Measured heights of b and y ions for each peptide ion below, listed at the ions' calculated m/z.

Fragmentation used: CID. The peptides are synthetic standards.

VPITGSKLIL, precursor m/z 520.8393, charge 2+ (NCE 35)
(197.128, 0.129) (b2)
(245.186, 0.122) (y2)
(287.202, 0.004) (y5(2+))
(310.213, 0.100) (b3)
(342.208, 0.026) (b7(2+))
(358.270, 0.027) (y3)
(366.237, 0.015) (y7(2+))
(398.750, 0.123) (b8(2+))
(411.260, 0.110) (b4)
(422.779, 0.094) (y8(2+))
(455.292, 0.836) (b9(2+))
(468.282, 0.049) (b5)
(471.305, 1.000) (y9(2+))
(486.365, 0.037) (y4)
(555.314, 0.022) (b6)
(573.397, 0.042) (y5)
(630.419, 0.236) (y6)
(683.409, 0.065) (b7)
(731.466, 0.524) (y7)
(796.493, 0.260) (b8)
(844.550, 0.284) (y8)
(909.577, 0.205) (b9)
(941.603, 0.058) (y9)

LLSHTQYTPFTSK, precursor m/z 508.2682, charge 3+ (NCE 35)
(147.113, 0.001) (y1)
(226.137, 0.006) (b4(2+))
(227.175, 0.176) (b2)
(234.145, 0.006) (y2)
(241.634, 0.001) (y4(2+))
(276.661, 0.006) (b5(2+))
(290.160, 0.224) (y5(2+))
(314.207, 0.006) (b3)
(335.193, 0.018) (y3)
(340.684, 0.127) (y6(2+))
(340.690, 0.127) (b6(2+))
(422.216, 0.112) (y7(2+))
(422.222, 0.112) (b7(2+))
(451.266, 0.023) (b4)
(482.261, 0.050) (y4)
(486.245, 0.008) (y8(2+))
(521.272, 0.006) (b9(2+))
(536.769, 0.031) (y9(2+))
(552.314, 0.011) (b5)
(579.314, 1.000) (y5)
(645.330, 0.006) (b11(2+))
(680.361, 0.211) (y6)
(680.373, 0.211) (b6)
(688.846, 0.009) (b12(2+))
(843.425, 0.182) (y7)
(843.436, 0.182) (b7)
(944.484, 0.069) (b8)
(971.483, 0.009) (y8)
(1072.531, 0.020) (y9)
(1188.605, 0.001) (b10)
(1209.590, 0.001) (y10)

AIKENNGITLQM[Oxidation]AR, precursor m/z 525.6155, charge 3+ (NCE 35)
(157.115, 0.017) (b3(2+))
(175.119, 0.025) (y1)
(185.128, 0.019) (b2)
(197.099, 0.005) (y3(2+))
(246.156, 0.083) (y2)
(261.129, 0.028) (y4(2+))
(313.223, 0.023) (b3)
(317.671, 0.085) (y5(2+))
(335.680, 0.005) (b6(2+))
(364.190, 0.107) (b7(2+))
(368.195, 0.571) (y6(2+))
(393.191, 0.130) (y3)
(420.732, 0.483) (b8(2+))
(424.737, 0.032) (y7(2+))
(442.266, 0.012) (b4)
(453.247, 0.046) (y8(2+))
(471.256, 0.127) (b9(2+))
(510.269, 0.124) (y9(2+))
(521.250, 0.089) (y4)
(556.309, 0.015) (b5)
(567.290, 0.009) (y10(2+))
(591.828, 0.062) (b11(2+))
(631.812, 0.020) (y11(2+))
(634.334, 0.221) (y5)
(665.345, 0.135) (b12(2+))
(670.352, 0.032) (b6)
(695.859, 0.110) (y12(2+))
(700.864, 0.058) (b13(2+))
(727.373, 0.255) (b7)
(735.382, 1.000) (y6)
(752.401, 0.007) (y13(2+))
(840.457, 0.270) (b8)
(848.466, 0.020) (y7)
(905.487, 0.012) (y8)
(941.505, 0.055) (b9)
(1019.530, 0.001) (y9)
(1054.589, 0.008) (b10)
(1182.648, 0.001) (b11)

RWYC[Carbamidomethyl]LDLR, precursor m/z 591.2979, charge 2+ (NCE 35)
(175.119, 0.018) (y1)
(288.203, 0.657) (y2)
(333.644, 0.001) (b4(2+))
(343.188, 0.002) (b2)
(390.187, 0.001) (b5(2+))
(403.230, 0.003) (y3)
(447.700, 0.001) (b6(2+))
(504.242, 0.001) (b7(2+))
(506.251, 0.006) (b3)
(513.247, 0.001) (y7(2+))
(516.314, 0.002) (y4)
(666.282, 0.005) (b4)
(676.345, 0.003) (y5)
(779.366, 0.007) (b5)
(839.408, 0.006) (y6)
(894.393, 1.000) (b6)
(1007.477, 0.021) (b7)
(1025.487, 0.022) (y7)

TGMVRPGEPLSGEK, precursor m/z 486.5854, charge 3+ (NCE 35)
(147.113, 0.002) (y1)
(159.076, 0.072) (b2)
(267.150, 0.001) (y5(2+))
(273.147, 0.024) (b5(2+))
(276.155, 0.001) (y2)
(290.117, 0.082) (b3)
(315.676, 0.158) (y6(2+))
(321.673, 0.002) (b6(2+))
(333.177, 0.006) (y3)
(350.184, 0.003) (b7(2+))
(380.198, 0.033) (y7(2+))
(389.185, 0.032) (b4)
(414.705, 0.172) (b8(2+))
(420.209, 0.036) (y4)
(457.235, 0.042) (y9(2+))
(463.232, 0.014) (b9(2+))
(519.774, 0.014) (b10(2+))
(533.293, 0.021) (y5)
(535.285, 0.362) (y10(2+))
(545.286, 0.027) (b5)
(563.290, 0.006) (b11(2+))
(584.820, 0.857) (y11(2+))
(591.800, 0.001) (b12(2+))
(630.346, 0.132) (y6)
(642.339, 0.002) (b6)
(650.340, 1.000) (y12(2+))
(656.322, 0.007) (b13(2+))
(678.851, 0.763) (y13(2+))
(699.361, 0.001) (b7)
(759.388, 0.010) (y7)
(816.410, 0.003) (y8)
(828.403, 0.065) (b8)
(913.463, 0.028) (y9)
(1038.540, 0.001) (b10)

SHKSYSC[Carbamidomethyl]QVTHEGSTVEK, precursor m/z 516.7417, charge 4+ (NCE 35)
(147.113, 0.020) (y1)
(147.413, 0.020) (b4(3+))
(177.100, 0.008) (b3(2+))
(188.116, 0.004) (y3(2+))
(225.098, 0.227) (b2)
(238.639, 0.011) (y4(2+))
(276.155, 0.120) (y2)
(282.155, 0.015) (y5(2+))
(284.122, 0.020) (b7(3+))
(296.147, 0.022) (y8(3+))
(302.148, 0.057) (b5(2+))
(329.830, 0.080) (y9(3+))
(345.664, 0.071) (b6(2+))
(353.193, 0.023) (b3)
(375.187, 0.069) (y7(2+))
(375.224, 0.069) (y3)
(393.513, 0.030) (b10(3+))
(405.539, 0.024) (y11(3+))
(425.679, 0.180) (b7(2+))
(439.200, 0.407) (b11(3+))
(440.225, 0.067) (b4)
(443.717, 0.224) (y8(2+))
(476.271, 0.192) (y4)
(482.214, 0.659) (b12(3+))
(487.893, 0.092) (y13(3+))
(489.709, 0.219) (b8(2+))
(494.241, 0.343) (y9(2+))
(501.221, 0.312) (b13(3+))
(530.232, 0.051) (b14(3+))
(539.243, 0.070) (b9(2+))
(542.247, 0.052) (y14(3+))
(543.775, 0.386) (y10(2+))
(563.304, 0.089) (y5)
(563.914, 0.205) (b15(3+))
(571.258, 0.038) (y15(3+))
(589.767, 0.098) (b10(2+))
(603.289, 0.080) (b5)
(607.804, 0.441) (y11(2+))
(613.956, 1.000) (y16(3+))
(620.325, 0.506) (y6)
(639.951, 0.064) (b17(3+))
(658.296, 0.235) (b11(2+))
(659.643, 0.194) (y17(3+))
(687.820, 0.300) (y12(2+))
(690.321, 0.062) (b6)
(722.817, 0.086) (b12(2+))
(731.336, 0.296) (y13(2+))
(749.368, 0.356) (y7)
(751.328, 0.058) (b13(2+))
(794.844, 0.036) (b14(2+))
(812.867, 0.057) (y14(2+))
(845.368, 0.219) (b15(2+))
(850.351, 0.024) (b7)
(856.383, 0.106) (y15(2+))
(886.427, 0.186) (y8)
(894.902, 0.183) (b16(2+))
(920.431, 0.004) (y16(2+))
(978.410, 0.005) (b8)
(987.474, 0.035) (y9)
(1077.478, 0.005) (b9)
(1086.543, 0.001) (y10)
(1178.526, 0.004) (b10)

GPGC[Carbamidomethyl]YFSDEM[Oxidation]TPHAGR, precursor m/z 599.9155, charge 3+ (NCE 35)
(175.119, 0.007) (y1)
(212.103, 0.049) (b3)
(220.622, 0.023) (y4(2+))
(232.140, 0.057) (y2)
(269.148, 0.090) (y5(2+))
(303.178, 0.092) (y3)
(319.672, 0.016) (y6(2+))
(372.134, 0.171) (b4)
(393.190, 0.086) (y7(2+))
(440.236, 0.094) (y4)
(457.711, 0.153) (y8(2+))
(515.225, 0.135) (y9(2+))
(535.197, 0.196) (b5)
(537.289, 0.474) (y5)
(558.741, 0.638) (y10(2+))
(632.275, 0.883) (y11(2+))
(638.337, 0.130) (y6)
(682.265, 0.266) (b6)
(713.806, 1.000) (y12(2+))
(748.284, 0.048) (b13(2+))
(769.297, 0.040) (b7)
(785.372, 0.086) (y7)
(793.822, 0.195) (y13(2+))
(812.314, 0.011) (b15(2+))
(822.333, 0.628) (y14(2+))
(884.324, 0.102) (b8)
(914.415, 0.036) (y8)
(1013.367, 0.040) (b9)
(1029.442, 0.021) (y9)
(1116.474, 0.038) (y10)
(1160.402, 0.017) (b10)
(1261.450, 0.009) (b11)
(1263.542, 0.006) (y11)
(1426.606, 0.003) (y12)

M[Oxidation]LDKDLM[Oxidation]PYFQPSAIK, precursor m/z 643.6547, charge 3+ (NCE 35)
(258.163, 0.004) (y5(2+))
(260.197, 0.033) (y2)
(261.127, 0.051) (b2)
(310.141, 0.004) (b5(2+))
(322.192, 0.005) (y6(2+))
(331.234, 0.007) (y3)
(366.683, 0.032) (b6(2+))
(376.154, 0.125) (b3)
(395.727, 0.012) (y7(2+))
(418.266, 0.013) (y4)
(440.201, 0.545) (b7(2+))
(477.258, 0.004) (y8(2+))
(488.728, 0.046) (b8(2+))
(504.249, 0.022) (b4)
(515.319, 0.152) (y5)
(525.785, 1.000) (y9(2+))
(570.259, 0.210) (b9(2+))
(599.302, 0.107) (y10(2+))
(619.276, 0.067) (b5)
(655.844, 0.014) (y11(2+))
(707.823, 0.063) (b11(2+))
(713.358, 0.009) (y12(2+))
(732.360, 0.093) (b6)
(756.349, 0.018) (b12(2+))
(777.405, 0.019) (y13(2+))
(790.446, 0.308) (y7)
(799.865, 0.010) (b13(2+))
(834.919, 0.208) (y14(2+))
(835.384, 0.208) (b14(2+))
(879.395, 0.461) (b7)
(891.461, 0.043) (y15(2+))
(891.926, 0.043) (b15(2+))
(953.509, 0.029) (y8)
(976.448, 0.001) (b8)
(1050.562, 0.518) (y9)
(1139.511, 0.024) (b9)
(1197.597, 0.001) (y10)
(1286.580, 0.003) (b10)
(1310.681, 0.001) (y11)
(1414.638, 0.001) (b11)
(1425.708, 0.001) (y12)

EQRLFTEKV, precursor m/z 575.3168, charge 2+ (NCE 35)
(246.181, 0.180) (y2)
(258.108, 0.047) (b2)
(312.174, 0.003) (y5(2+))
(375.224, 0.053) (y3)
(388.208, 0.007) (b6(2+))
(414.210, 0.076) (b3)
(446.766, 0.027) (y7(2+))
(452.730, 0.067) (b7(2+))
(476.271, 0.153) (y4)
(510.795, 0.919) (y8(2+))
(516.777, 0.302) (b8(2+))
(527.294, 0.125) (b4)
(623.340, 0.052) (y5)
(674.362, 0.329) (b5)
(736.424, 0.054) (y6)
(775.410, 0.323) (b6)
(892.525, 0.044) (y7)
(904.452, 1.000) (b7)
(1020.584, 0.001) (y8)
(1032.547, 0.058) (b8)

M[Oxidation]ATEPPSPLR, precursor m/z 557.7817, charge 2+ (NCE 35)
(175.119, 0.010) (y1)
(219.080, 0.153) (b2)
(285.174, 0.006) (y5(2+))
(288.203, 0.004) (y2)
(320.127, 0.049) (b3)
(333.700, 0.086) (y6(2+))
(385.256, 0.094) (y3)
(398.222, 0.002) (y7(2+))
(448.745, 0.006) (y8(2+))
(449.170, 0.287) (b4)
(472.288, 0.017) (y4)
(484.264, 0.006) (y9(2+))
(546.223, 0.014) (b5)
(569.341, 0.053) (y5)
(643.276, 0.006) (b6)
(666.393, 1.000) (y6)
(730.308, 0.046) (b7)
(795.436, 0.200) (y7)
(827.360, 0.001) (b8)
(896.484, 0.175) (y8)
(940.444, 0.016) (b9)
(967.521, 0.014) (y9)

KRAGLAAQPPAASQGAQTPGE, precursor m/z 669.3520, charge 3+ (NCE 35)
(205.082, 0.004) (y2)
(207.135, 0.001) (b4(2+))
(263.677, 0.001) (b5(2+))
(285.203, 0.003) (b2)
(299.195, 0.002) (b6(2+))
(302.135, 0.151) (y3)
(334.714, 0.004) (b7(2+))
(356.240, 0.001) (b3)
(398.743, 0.105) (b8(2+))
(403.182, 0.028) (y4)
(413.262, 0.001) (b4)
(447.269, 0.012) (b9(2+))
(495.796, 0.005) (b10(2+))
(526.346, 0.004) (b5)
(531.241, 0.016) (y5)
(531.314, 0.016) (b11(2+))
(566.833, 0.027) (b12(2+))
(597.383, 0.053) (b6)
(602.278, 0.002) (y6)
(610.349, 0.008) (b13(2+))
(659.299, 0.005) (y7)
(674.378, 0.002) (b14(2+))
(702.889, 0.006) (b15(2+))
(738.408, 0.030) (b16(2+))
(787.358, 0.001) (y8)
(796.479, 0.027) (b8)
(802.437, 0.125) (b17(2+))
(852.961, 1.000) (b18(2+))
(874.390, 0.009) (y9)
(893.532, 0.004) (b9)
(901.487, 0.001) (b19(2+))
(929.998, 0.046) (b20(2+))
(939.477, 0.002) (y20(2+))
(945.427, 0.005) (y10)
(1016.464, 0.001) (y11)
(1061.621, 0.001) (b11)
(1113.517, 0.003) (y12)
(1132.659, 0.001) (b12)
(1210.570, 0.049) (y13)
(1338.628, 0.001) (y14)
(1347.749, 0.001) (b14)
(1409.666, 0.001) (y15)

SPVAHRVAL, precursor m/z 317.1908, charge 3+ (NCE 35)
(132.102, 0.036) (y1)
(185.092, 0.053) (b2)
(203.139, 0.019) (y2)
(229.658, 0.003) (y4(2+))
(246.632, 0.024) (b5(2+))
(284.160, 0.009) (b3)
(298.187, 0.047) (y5(2+))
(302.207, 0.074) (y3)
(324.682, 0.015) (b6(2+))
(333.706, 0.068) (y6(2+))
(355.198, 0.008) (b4)
(374.217, 0.057) (b7(2+))
(383.240, 0.536) (y7(2+))
(409.735, 0.238) (b8(2+))
(431.767, 1.000) (y8(2+))
(458.309, 0.038) (y4)
(492.257, 0.002) (b5)
(595.367, 0.017) (y5)
(648.358, 0.001) (b6)
(666.405, 0.014) (y6)
(765.473, 0.001) (y7)